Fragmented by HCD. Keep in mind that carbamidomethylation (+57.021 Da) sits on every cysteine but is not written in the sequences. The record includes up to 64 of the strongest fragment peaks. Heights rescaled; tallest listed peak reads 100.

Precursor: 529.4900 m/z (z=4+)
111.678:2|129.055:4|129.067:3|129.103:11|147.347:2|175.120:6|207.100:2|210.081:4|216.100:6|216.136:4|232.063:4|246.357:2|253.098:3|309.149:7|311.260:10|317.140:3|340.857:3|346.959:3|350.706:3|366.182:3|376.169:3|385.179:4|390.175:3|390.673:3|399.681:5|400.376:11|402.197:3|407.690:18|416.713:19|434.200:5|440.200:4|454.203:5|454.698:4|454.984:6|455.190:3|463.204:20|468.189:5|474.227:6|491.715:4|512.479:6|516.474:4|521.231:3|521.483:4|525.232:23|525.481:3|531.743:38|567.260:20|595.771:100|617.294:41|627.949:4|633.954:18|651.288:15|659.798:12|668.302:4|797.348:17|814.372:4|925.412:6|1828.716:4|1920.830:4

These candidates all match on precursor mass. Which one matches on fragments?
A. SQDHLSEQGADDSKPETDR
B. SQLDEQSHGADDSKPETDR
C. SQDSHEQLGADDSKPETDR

SQDHLSEQGADDSKPETDR, option A.

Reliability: secure
Peaks accounted for:
129.067 → GA internal
175.120 → y1
216.100 → b2
216.136 → SK internal
309.149 → y5 2+
366.182 → DHL internal
390.175 → b7-H2O 2+
416.713 → y7 2+
440.200 → y12 3+
454.203 → b8-H2O 2+
454.698 → b8-NH3 2+
463.204 → b8 2+
468.189 → b4
474.227 → y8 2+
491.715 → b9 2+
525.232 → parent-NH3 4+
525.481 → parent-NH3 4+ 13C
531.743 → y9 2+
567.260 → y10 2+
595.771 → y11 2+
617.294 → y5
633.954 → y17 3+
651.288 → y12-NH3 2+
659.798 → y12 2+
668.302 → b6
797.348 → b7
925.412 → b8